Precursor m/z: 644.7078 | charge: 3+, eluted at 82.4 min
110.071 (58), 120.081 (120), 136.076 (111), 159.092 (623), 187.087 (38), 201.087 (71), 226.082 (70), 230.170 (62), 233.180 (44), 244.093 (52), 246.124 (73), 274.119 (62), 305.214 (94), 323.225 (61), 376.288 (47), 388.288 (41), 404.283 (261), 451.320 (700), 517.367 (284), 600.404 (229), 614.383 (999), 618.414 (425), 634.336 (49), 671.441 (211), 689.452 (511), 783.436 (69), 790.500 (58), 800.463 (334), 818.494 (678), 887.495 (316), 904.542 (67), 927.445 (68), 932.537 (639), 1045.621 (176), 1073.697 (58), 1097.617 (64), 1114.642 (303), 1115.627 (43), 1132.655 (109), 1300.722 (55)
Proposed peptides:
1. (+304.21)-VLTAENLSWYK(+304.21) [99%]
Modifications: a TMTpro tag on the N-terminus and a TMTpro tag on K11 | Chemical formula: C78[13C]14H144N16[15N]4O24 | Theoretical neutral mass: 1931.1013 Da | Share of listed intensity explained: 88% | Backbone bonds with an ion: 10 of 10 | Protein match: Dynamin-1 (Dnm1, P21575) | Protein positions: 544-554 | Precursor neutral mass: 1931.102 Da | Peptide ends: one end was not made by the enzyme | Order not shown by the fragments: none
Labelled peaks: imm(Y) = 136.076 | imm(W) = 159.092 | internal AE = 201.087 | internal EN-H2O = 226.082 | internal EN = 244.093 | internal SW-CO = 246.124 | internal SW = 274.119 | whole tag = 305.214 | a1 = 376.288 | b1 = 404.283 | y1 = 451.320 | b2 = 517.367 | b3-H2O = 600.404 | y2 = 614.383 | b3 = 618.414 | b4-H2O = 671.441 | b4 = 689.452 | y3-NH3 = 783.436 | a5 = 790.500 | y3 = 800.463 | b5 = 818.494 | y4 = 887.495 | a6 = 904.542 | b6 = 932.537 | b7 = 1045.621 | b8-NH3 = 1115.627 | b8 = 1132.655 | b9-H2O = 1300.722

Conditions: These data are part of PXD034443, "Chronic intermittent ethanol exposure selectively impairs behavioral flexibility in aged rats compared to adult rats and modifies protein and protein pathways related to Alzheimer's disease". Sample from Rattus norvegicus. Protein cleavage by trypsin. Recorded on Q Exactive HF.